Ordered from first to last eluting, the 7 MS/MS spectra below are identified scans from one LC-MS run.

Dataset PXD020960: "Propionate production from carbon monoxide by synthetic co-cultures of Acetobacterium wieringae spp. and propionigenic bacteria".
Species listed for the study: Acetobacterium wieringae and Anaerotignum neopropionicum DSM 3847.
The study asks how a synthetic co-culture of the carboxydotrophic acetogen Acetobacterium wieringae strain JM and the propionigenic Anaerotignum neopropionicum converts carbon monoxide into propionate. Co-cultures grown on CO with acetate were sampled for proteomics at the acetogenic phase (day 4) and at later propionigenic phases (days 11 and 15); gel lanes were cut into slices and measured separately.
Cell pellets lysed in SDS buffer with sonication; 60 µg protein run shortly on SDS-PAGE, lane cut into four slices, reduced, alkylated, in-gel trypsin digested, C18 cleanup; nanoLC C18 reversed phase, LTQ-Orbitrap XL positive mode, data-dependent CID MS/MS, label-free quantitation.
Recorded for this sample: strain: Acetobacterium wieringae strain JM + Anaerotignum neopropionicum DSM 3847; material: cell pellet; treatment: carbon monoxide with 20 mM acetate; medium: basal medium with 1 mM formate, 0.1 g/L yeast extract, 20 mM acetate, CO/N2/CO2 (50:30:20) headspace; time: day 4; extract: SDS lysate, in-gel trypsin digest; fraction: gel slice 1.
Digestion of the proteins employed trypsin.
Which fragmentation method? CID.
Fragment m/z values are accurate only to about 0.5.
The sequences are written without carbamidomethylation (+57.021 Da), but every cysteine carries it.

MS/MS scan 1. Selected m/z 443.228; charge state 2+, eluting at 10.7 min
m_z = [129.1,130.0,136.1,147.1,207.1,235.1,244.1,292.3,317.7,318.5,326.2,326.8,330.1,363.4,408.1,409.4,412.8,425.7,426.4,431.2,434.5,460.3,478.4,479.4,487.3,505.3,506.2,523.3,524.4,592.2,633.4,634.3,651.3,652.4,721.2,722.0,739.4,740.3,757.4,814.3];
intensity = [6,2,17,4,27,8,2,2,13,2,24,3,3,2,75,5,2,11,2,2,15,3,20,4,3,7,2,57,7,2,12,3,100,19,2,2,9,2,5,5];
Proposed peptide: AYKDGGFK 99%
Assigned peaks:
- y1-H2O, 129.1
- immonium Y, 136.1
- y1, 147.1
- a2, 207.1
- b2, 235.1
- y6^2+, 326.2
- y4, 408.1
- p-H2O^2+, 434.5
- b4-H2O, 460.3
- b4, 478.4
- b4 isotope, 479.4
- y5-H2O, 505.3
- y5, 523.3
- y5 isotope, 524.4
- b6, 592.2
- y6-H2O, 633.4
- y6, 651.3
- y6 isotope, 652.4
- b7, 739.4
- b7 isotope, 740.3
- y7, 814.3

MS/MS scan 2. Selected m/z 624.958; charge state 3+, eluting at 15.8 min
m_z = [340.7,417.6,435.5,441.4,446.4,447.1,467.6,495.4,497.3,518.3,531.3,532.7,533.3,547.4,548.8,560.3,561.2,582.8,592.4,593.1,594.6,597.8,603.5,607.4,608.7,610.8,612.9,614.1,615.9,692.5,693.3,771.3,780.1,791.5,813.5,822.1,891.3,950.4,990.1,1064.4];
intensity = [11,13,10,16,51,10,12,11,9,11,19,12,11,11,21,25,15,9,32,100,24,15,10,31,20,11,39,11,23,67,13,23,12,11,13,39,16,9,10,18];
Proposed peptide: ETPSHTEQDGVDYVPAK 90%
Assigned peaks:
- y5-NH3, 560.3
- y11^2+, 610.8
- y6, 692.5
- b14^2+, 780.1
- y7, 791.5
- y15^2+, 822.1
- b10-H2O, 1064.4

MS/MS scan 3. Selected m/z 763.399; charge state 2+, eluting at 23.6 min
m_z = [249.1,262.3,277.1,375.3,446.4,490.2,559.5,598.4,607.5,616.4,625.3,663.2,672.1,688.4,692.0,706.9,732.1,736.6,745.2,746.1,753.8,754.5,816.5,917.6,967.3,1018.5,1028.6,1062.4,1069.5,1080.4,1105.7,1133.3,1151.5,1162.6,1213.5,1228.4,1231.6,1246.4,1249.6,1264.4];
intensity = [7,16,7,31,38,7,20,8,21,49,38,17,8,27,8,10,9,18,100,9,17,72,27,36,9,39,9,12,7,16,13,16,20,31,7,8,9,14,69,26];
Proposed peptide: LYSGSTTQELALSR 99%
Assigned peaks:
- a2, 249.1
- y2, 262.3
- b2, 277.1
- y3, 375.3
- y4, 446.4
- b5-H2O, 490.2
- y5, 559.5
- y12-H2O^2+, 616.4
- y12^2+, 625.3
- y6, 688.4
- y13^2+, 706.9
- p-H2O^2+, 754.5
- y7, 816.5
- y8, 917.6
- b9, 967.3
- y9, 1018.5
- b10-H2O, 1062.4
- b10, 1080.4
- y10, 1105.7
- b11, 1151.5
- y11, 1162.6
- y12-H2O, 1231.6
- y12, 1249.6
- b12, 1264.4

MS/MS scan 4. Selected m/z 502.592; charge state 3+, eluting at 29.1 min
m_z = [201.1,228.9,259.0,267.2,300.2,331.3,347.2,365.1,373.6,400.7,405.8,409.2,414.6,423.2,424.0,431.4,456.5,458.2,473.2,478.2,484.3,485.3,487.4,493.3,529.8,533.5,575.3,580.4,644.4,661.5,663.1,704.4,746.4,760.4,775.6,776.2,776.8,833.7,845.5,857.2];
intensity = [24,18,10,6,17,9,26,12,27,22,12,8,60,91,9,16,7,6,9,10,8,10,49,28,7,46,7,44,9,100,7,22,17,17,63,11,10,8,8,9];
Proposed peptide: GRFGTNLVQWGDR 90%
Assigned peaks:
- y4^2+, 267.2
- y5^2+, 331.3
- y3, 347.2
- b7^2+, 373.6
- b8-H2O^2+, 414.6
- b8^2+, 423.2
- y8-H2O^2+, 485.3
- b9^2+, 487.4
- y4, 533.5
- b10^2+, 580.4
- y5, 661.5
- b7, 746.4
- y6, 760.4
- b8, 845.5

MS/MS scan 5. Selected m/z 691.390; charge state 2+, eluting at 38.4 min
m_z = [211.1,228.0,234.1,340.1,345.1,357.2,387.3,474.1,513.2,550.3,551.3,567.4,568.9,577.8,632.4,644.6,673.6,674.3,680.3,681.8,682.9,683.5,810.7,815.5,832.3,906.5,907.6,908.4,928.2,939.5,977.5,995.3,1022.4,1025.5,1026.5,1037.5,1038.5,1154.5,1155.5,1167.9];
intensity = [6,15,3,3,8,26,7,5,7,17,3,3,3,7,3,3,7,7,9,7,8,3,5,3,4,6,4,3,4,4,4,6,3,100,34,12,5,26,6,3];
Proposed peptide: NLEPLLDLEPTK 90%
Assigned peaks:
- b2-NH3, 211.1
- b2, 228.0
- b3-NH3, 340.1
- y3, 345.1
- b3, 357.2
- y4, 474.1
- y9^2+, 513.2
- b5-NH3, 550.3
- b5-NH3 isotope, 551.3
- y10^2+, 577.8
- b6, 680.3
- y7, 815.5
- b8, 908.4
- y9, 1025.5
- y9 isotope, 1026.5
- b9, 1037.5
- b9 isotope, 1038.5
- y10, 1154.5
- y10 isotope, 1155.5

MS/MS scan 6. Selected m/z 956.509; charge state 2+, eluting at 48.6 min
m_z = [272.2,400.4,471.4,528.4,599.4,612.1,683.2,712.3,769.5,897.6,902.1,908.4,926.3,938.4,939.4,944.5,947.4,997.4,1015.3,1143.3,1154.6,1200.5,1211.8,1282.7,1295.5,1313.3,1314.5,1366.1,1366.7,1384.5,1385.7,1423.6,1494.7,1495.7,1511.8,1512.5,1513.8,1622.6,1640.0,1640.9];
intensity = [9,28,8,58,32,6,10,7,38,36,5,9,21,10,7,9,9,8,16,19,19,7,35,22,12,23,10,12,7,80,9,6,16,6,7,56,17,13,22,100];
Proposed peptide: SSLLSAAAGWAQGLAGAQPR 99%
Assigned peaks:
- y2, 272.2
- y3, 400.4
- y4, 471.4
- y5, 528.4
- y6, 599.4
- b8-H2O, 683.2
- y7, 712.3
- y8, 769.5
- y9, 897.6
- b10, 944.5
- p-H2O^2+, 947.4
- b11-H2O, 997.4
- b11, 1015.3
- y11, 1154.6
- b13, 1200.5
- y12, 1211.8
- y13, 1282.7
- b15-H2O, 1366.7
- b15, 1384.5
- b15 isotope, 1385.7
- b16-H2O, 1423.6
- b17-H2O or y16-NH3, 1494.7
- y16, 1511.8
- b18, 1640.9

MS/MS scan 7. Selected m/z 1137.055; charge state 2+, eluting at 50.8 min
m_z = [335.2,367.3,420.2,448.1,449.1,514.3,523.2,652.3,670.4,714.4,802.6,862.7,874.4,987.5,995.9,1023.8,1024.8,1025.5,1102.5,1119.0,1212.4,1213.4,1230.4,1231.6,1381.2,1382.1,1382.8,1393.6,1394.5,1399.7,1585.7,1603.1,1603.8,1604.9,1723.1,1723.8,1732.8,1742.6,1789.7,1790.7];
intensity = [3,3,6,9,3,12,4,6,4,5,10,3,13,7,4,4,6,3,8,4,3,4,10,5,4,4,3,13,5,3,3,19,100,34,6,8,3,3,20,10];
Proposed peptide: EPGSLGEPLYQDICTVFYGK 90%
Assigned peaks:
- y3, 367.3
- y4, 514.3
- b6-H2O, 523.2
- b7-H2O, 652.3
- b7, 670.4
- y6, 714.4
- y13^2+, 802.6
- y7, 874.4
- y8, 987.5
- y17^2+, 995.9
- b10-H2O, 1025.5
- y9, 1102.5
- y10, 1230.4
- y10 isotope, 1231.6
- y11, 1393.6
- y11 isotope, 1394.5
- b13, 1399.7
- y13-H2O, 1585.7
- y13, 1603.8
- y13 isotope, 1604.9
- y14, 1732.8
- y15, 1789.7
- y15 isotope, 1790.7